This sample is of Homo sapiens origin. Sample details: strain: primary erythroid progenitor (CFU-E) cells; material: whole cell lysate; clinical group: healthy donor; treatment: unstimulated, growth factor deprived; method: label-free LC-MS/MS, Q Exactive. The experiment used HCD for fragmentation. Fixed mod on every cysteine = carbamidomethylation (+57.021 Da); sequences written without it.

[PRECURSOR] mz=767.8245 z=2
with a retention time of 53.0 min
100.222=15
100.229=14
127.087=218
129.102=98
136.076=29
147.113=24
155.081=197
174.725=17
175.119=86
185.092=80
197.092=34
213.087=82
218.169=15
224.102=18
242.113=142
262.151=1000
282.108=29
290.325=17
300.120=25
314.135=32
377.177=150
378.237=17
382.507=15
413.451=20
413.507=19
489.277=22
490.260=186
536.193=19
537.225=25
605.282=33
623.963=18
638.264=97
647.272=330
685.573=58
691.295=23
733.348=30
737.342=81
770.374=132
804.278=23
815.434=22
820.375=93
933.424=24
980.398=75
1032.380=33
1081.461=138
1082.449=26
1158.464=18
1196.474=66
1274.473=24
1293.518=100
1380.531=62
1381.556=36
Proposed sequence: GPSPDTCSQDLN(deam)SR (99%)
Theoretical neutral mass: 1533.6366 Da
Precursor error: -1.4 ppm
Explained intensity: 78%
Bond coverage: 12 of 13
From protein: Cystatin-F (CST7, O76096)
Location: 20-33
Precursor neutral mass: 1533.634 Da
Residues whose order the peaks leave open: G1-P2
Annotation:
ion	m/z
a2	127.09
b2	155.08
y1	175.12
int. PS	185.09
int. PD	213.09
b3-H2O	224.10
b3	242.11
y2	262.15
int. SPD-H2O	282.11
int. SPD	300.12
int. PDT	314.14
y3	377.18
y4	490.26
b6-H2O	537.23
y5	605.28
y11-H2O++	638.26
y11++	647.27
y6	733.35
y7	820.38
y8	980.40
y9	1081.46
b11	1158.46
y10	1196.47
y11	1293.52